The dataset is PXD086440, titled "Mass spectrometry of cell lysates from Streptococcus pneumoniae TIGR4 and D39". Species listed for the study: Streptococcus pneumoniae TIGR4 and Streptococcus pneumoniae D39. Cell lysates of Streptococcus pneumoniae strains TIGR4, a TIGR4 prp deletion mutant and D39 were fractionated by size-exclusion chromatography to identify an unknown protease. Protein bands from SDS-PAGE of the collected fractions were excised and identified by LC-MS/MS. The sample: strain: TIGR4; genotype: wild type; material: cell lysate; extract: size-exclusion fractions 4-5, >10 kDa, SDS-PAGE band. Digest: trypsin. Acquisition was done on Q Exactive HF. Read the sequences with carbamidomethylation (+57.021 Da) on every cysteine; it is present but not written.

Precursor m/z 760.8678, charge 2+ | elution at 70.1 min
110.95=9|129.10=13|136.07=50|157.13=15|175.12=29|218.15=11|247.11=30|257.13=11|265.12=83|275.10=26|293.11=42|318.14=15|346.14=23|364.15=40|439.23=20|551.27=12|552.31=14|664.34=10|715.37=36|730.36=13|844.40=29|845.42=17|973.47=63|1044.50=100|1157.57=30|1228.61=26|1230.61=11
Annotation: [(175.12, "y1"), (439.23, "y3"), (552.31, "y4"), (715.37, "y5"), (844.40, "y6"), (973.47, "y7"), (1044.50, "y8"), (1157.57, "y9"), (1228.61, "y10"), (293.11, "b2"), (364.15, "b3"), (275.10, "b2-H2O"), (346.14, "b3-H2O"), (265.12, "a2"), (136.07, "immonium Y")]
Assignment: EYALAEEYITYR
Assignment confidence: almost certain
Other candidates: none found
PTMs: none | Formula: C70H101N15O23 | Mass error: +1.0 ppm | Explained intensity: 79% | Bonds covered: 9 of 11 | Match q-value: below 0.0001 | Organism: Streptococcus pneumoniae